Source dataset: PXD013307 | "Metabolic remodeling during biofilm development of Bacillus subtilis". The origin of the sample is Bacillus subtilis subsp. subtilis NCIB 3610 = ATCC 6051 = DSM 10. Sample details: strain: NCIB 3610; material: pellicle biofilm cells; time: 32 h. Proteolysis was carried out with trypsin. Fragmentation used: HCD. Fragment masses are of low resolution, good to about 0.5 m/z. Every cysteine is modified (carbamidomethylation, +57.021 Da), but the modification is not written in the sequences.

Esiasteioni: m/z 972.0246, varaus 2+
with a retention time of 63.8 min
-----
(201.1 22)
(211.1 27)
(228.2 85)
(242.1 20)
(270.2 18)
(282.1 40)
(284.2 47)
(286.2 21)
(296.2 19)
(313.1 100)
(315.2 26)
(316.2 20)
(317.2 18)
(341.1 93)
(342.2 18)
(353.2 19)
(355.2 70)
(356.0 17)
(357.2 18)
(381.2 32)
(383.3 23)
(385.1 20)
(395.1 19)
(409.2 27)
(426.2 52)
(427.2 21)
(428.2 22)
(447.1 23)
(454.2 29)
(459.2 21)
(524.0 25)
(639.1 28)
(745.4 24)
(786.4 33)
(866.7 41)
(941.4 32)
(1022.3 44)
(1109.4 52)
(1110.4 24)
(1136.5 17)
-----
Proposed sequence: AVGLLPIAVSGVNIDDMMK, 99%
Modifications: none | Molecular formula: C85H147N21O26S2 | Monoisotopic mass: 1942.0268 Da | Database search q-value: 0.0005 | Measured neutral mass: 1942.035 Da | Residues the ladder does not order: A1-G3, P6-V9, G11-I14, M17-K19
Matched peaks: 313.1 -> a4, 341.1 -> b4, 228.2 -> b3, 1109.4 -> y10, 426.2 -> a5, 1022.3 -> y9, 454.2 -> b5, 639.1 -> y5, 409.2 -> y3, 524.0 -> y4, 1110.4 -> y10 isotope, 745.4 -> y14 2+